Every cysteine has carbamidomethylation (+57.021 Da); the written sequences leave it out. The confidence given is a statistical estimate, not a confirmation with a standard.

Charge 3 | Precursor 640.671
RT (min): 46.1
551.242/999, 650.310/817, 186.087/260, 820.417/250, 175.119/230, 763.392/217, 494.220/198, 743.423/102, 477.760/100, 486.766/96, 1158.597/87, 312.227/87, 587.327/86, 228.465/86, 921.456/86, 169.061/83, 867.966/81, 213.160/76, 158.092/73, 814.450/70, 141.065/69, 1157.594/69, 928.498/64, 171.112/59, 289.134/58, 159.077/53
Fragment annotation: 175.12: y1 +R | 494.22: y4 +GMM | 551.24: y5 +G | 650.31: y6 +V | 763.39: y7 +L | 820.42: y8 +G | 921.46: y9 +T | 867.97: y18 2+ | 186.09: b2 +AN | 928.50: b10 | 1157.59: b13 +ATG | 289.13: y2-NH3 | 169.06: b2-NH3 | 158.09: a2 | 141.07: int(TG-H2O) | 159.08: int(TG) | 171.11: int(GL) | 213.16: int(LV) | 587.33: int(PPHVGV) | 1158.60: b13 M+1
Suggested sequence: ANPPHVGVVGATGLVGGMMR
ID confidence: highly likely, 90%
PTMs: none
Theoretical neutral mass: 1918.9870 Da
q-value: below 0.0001
From protein: Aspartate-semialdehyde dehydrogenase (asd, A0A0H3CDS9)
Protein positions: 8-27
Precursor neutral mass: 1918.991 Da
Order taken from the database: A1-N2, P3-G10, G17-M19

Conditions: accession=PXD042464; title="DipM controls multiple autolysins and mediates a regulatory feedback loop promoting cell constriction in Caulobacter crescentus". Taxon: Caulobacter vibrioides. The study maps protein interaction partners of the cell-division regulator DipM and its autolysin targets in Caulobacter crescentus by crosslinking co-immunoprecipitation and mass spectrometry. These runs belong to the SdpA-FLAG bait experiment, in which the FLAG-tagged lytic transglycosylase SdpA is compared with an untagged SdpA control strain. Experimental condition: strain: NA1000 derivative; material: cells; extract: anti-FLAG co-immunoprecipitation after formaldehyde crosslinking. Protein digestion was performed with trypsin. Data were collected with HCD fragmentation on Q Exactive Plus.